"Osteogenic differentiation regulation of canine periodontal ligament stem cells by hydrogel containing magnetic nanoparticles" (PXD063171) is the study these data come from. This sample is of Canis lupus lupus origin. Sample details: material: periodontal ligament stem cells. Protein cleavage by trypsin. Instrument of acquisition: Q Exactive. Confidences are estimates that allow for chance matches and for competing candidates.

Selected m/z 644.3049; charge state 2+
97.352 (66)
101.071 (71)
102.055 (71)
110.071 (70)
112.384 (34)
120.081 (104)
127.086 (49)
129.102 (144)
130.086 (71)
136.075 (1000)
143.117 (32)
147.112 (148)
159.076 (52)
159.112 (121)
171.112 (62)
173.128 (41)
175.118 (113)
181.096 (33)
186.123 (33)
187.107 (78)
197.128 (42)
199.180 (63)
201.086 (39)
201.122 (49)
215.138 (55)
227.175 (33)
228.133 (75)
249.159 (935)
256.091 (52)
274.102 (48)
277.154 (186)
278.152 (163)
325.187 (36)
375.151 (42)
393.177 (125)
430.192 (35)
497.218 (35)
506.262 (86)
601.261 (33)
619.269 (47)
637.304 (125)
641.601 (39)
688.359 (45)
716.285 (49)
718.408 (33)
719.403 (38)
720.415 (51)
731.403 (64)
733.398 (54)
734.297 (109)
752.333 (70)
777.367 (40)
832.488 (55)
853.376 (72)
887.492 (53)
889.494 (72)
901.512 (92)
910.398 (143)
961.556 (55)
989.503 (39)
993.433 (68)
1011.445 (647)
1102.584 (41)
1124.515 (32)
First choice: YITGTDMLDMK - firm
Formula: C55H90N12O19S2; Calculated mass: 1286.5887 Da; Precursor mass error: +5.1 ppm; Explained intensity: 65%; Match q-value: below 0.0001; Precursor neutral mass: 1286.595 Da
Fragment assignments:
129.102 → y(1)-H2O
130.086 → y(1)-NH3
136.075 → Imm-Y
147.112 → y(1)
159.076 → internal-TG
197.128 → internal-IT-H2O
215.138 → internal-IT
249.159 → a(2)
256.091 → internal-GTD-H2O
274.102 → internal-GTD
277.154 → b(2)
278.152 → y(2)
375.151 → internal-TGTD
393.177 → y(3)
497.218 → y(9)-H2O 2+
506.262 → y(4)
637.304 → y(5)
752.333 → y(6)
853.376 → y(7)
910.398 → y(8)
993.433 → y(9)-H2O
1011.445 → y(9)